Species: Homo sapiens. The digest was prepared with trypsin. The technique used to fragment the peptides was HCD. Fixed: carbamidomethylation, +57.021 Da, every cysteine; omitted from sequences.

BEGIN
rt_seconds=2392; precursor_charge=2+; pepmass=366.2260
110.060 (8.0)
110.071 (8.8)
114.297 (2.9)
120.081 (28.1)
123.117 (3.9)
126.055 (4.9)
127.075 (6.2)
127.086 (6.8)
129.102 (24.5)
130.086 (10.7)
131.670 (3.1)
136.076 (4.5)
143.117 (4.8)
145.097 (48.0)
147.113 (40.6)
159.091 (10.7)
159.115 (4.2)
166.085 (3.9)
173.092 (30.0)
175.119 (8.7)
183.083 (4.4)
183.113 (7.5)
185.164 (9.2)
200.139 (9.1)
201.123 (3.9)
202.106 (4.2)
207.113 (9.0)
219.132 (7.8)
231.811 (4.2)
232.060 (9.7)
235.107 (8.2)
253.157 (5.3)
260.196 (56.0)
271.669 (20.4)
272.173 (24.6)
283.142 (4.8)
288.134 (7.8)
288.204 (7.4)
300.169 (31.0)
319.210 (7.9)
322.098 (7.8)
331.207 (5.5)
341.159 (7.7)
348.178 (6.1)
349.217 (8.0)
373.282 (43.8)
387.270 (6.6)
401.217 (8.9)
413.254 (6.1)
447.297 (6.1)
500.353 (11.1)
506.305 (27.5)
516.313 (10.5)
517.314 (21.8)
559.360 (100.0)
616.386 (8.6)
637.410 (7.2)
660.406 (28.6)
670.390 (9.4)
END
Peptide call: ATWLIK (99%)
Elemental formula: C36H58N8O8
Calculated mass: 730.4378 Da
Mass error: -0.4 ppm
Explained intensity: 60%
Source protein: Mediator of RNA polymerase II transcription subunit 12-like protein (MED12L, Q86YW9)
Species: Homo sapiens
Fragment ions: y_1 = 147.11 | y_2 = 260.20 | y_3 = 373.28 | y_4 = 559.36 | y_5 = 660.41 | b_2 = 173.09 | y_1-H2O = 129.10 | y_1-NH3 = 130.09 | y_4-NH3^2+ = 271.67 | b_3-H2O = 341.16 | a_2 = 145.10 | internal-WL-CO = 272.17 | internal-TW = 288.13 | internal-WL = 300.17 | internal-TWL = 401.22 | internal-WLI = 413.25 | imm. W = 159.09